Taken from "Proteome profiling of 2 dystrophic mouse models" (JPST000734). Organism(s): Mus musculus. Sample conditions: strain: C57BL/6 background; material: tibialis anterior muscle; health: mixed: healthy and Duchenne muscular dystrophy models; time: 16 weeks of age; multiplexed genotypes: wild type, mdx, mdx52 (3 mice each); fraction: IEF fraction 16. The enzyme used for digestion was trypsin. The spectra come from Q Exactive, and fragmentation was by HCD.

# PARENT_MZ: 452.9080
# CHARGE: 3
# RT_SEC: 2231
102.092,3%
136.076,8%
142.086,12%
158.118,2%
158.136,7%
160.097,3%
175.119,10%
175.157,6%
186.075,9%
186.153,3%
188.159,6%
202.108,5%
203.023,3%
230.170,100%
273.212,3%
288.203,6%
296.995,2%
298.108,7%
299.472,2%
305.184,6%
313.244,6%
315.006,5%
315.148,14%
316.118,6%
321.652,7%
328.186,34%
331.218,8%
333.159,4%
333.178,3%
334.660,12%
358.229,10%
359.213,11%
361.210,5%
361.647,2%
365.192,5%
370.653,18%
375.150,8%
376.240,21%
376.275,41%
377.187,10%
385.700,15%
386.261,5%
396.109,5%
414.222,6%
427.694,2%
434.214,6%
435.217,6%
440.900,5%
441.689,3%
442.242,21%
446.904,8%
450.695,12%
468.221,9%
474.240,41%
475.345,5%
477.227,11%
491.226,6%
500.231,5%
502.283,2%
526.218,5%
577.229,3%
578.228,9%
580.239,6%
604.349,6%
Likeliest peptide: [+229.1629]-EDIDAAVK[+229.1629], carrying a calcium ion in place of two protons (+37.947 Da) at an undetermined site
Posterior probability: 90%
Organism: Mus musculus
Annotation:
  376.275 y1+
  475.345 y2+
  385.700 y5++
  442.242 y6++
  359.213 b1+
  474.240 b2+
  377.187 y5-NH3++
  331.218 a1+
  446.904 precursor-H2O+++
  230.170 intact tag